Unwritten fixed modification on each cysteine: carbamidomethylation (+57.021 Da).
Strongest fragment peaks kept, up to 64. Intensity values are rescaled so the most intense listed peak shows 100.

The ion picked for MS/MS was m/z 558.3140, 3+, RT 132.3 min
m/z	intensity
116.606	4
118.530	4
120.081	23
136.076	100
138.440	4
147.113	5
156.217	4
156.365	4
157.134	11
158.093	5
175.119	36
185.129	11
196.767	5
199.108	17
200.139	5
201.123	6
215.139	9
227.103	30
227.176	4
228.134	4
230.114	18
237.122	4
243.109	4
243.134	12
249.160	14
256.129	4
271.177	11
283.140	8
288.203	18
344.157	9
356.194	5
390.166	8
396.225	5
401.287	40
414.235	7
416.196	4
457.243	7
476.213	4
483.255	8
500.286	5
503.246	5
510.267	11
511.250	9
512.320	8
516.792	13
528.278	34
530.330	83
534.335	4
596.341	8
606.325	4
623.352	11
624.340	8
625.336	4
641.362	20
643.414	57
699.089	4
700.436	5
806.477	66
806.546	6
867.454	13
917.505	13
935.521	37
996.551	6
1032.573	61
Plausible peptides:
1. IATQNLPEYLELLR [very strong]
Elemental formula: C76H125N19O23
Monoisotopic mass: 1671.9196 Da
Bond coverage: 11 of 13
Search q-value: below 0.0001
Protein: Transmembrane protein 214 (tmem214, A0A8C4DE24)
Protein's organism: Dicentrarchus labrax
Measured neutral mass: 1671.920 Da
Fragment ions: 175.119: y1+, 288.203: y2+, 401.287: y3+, 530.330: y4+, 643.414: y5+, 806.477: y6+, 935.521: y7+, 1032.573: y8+, 516.792: y8++, 185.129: b2+, 414.235: b4+, 528.278: b5+, 641.362: b6+, 867.454: b8+, 158.093: y1-NH3+, 271.177: y2-NH3+, 512.320: y4-H2O+, 917.505: y7-H2O+, 396.225: b4-H2O+, 510.267: b5-H2O+, 511.250: b5-NH3+, 623.352: b6-H2O+, 624.340: b6-NH3+, 157.134: a2+, 500.286: a5+, 199.108: int. PE-CO, 200.139: int. NL-CO, 215.139: int. LE-CO, 227.103: int. PE, 227.176: int. LL, 228.134: int. NL, 230.114: int. TQ, 243.109: int. QN, 243.134: int. LE, 344.157: int. TQN, 356.194: int. QNL, 390.166: int. PEY, 457.243: int. TQNL, 503.246: int. LPEY, 136.076: Imm-Y

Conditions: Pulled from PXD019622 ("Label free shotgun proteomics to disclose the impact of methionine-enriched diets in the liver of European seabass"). Sample from Dicentrarchus labrax. Experimental condition: material: liver; time: 85 days of feeding. Digestion protease: trypsin. Instrument = Q Exactive.